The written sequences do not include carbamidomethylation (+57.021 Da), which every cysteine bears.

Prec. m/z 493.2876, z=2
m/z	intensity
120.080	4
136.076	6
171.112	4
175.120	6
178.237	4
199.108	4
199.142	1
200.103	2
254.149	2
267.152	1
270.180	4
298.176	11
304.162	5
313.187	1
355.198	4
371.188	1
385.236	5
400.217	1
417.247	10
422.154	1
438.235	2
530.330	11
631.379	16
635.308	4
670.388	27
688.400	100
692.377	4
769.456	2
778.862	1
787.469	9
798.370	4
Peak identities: 171.112: a2; 175.120: y1; 199.108: b2; 270.180: a3; 298.176: b3; 304.162: y2; 355.198: b4; 385.236: y7-H2O++; 400.217: y3-NH3; 417.247: y3; 438.235: b5-H2O; 530.330: y4; 631.379: y5; 670.388: y6-H2O; 688.400: y6; 769.456: y7-H2O; 787.469: y7
What it could be:
1) (fo)-GLVGTIIER: 0.85
Precursor mass error: +0.3 ppm; Neutral mass: 984.561 Da; Order not fixed by the main ion series: G1-L2

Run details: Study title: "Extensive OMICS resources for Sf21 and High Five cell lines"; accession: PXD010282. The study covers Spodoptera frugiperda and Trichoplusia ni. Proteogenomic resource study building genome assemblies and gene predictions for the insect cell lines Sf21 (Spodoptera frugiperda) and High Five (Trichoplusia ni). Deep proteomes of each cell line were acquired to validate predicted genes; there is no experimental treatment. Protease for the digest: trypsin. The peak lists were processed by MaxQuant, which moves fragments of known charge to their 1+ m/z.